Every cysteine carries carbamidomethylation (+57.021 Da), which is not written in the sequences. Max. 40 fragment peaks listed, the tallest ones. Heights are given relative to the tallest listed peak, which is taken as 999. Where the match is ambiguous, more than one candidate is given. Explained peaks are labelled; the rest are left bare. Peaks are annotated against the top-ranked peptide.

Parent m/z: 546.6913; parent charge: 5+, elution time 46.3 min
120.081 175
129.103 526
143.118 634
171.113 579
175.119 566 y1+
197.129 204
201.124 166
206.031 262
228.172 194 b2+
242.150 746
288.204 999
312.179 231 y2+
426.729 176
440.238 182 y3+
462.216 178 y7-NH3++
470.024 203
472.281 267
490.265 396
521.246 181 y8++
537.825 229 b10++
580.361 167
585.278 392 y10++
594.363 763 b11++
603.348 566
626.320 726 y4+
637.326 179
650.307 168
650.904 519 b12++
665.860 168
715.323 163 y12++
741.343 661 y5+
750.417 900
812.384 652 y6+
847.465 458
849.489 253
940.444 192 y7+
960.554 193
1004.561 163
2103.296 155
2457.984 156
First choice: VKIPLDHGTLLIMEGATQADWQHR - 0.98
Molecular formula: C121H193N35O35S | Calculated mass: 2728.4119 Da | Precursor mass error: +3.0 ppm | Backbone bonds with an ion: 13 of 23 | Species: Homo sapiens | Observed mass: 2728.420 Da | Residues the ladder does not order: V1-K2, I3-L10, M13-E14, G15-A16

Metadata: The analysed material came from Homo sapiens. Digestion was done with trypsin. The experiment used HCD for fragmentation.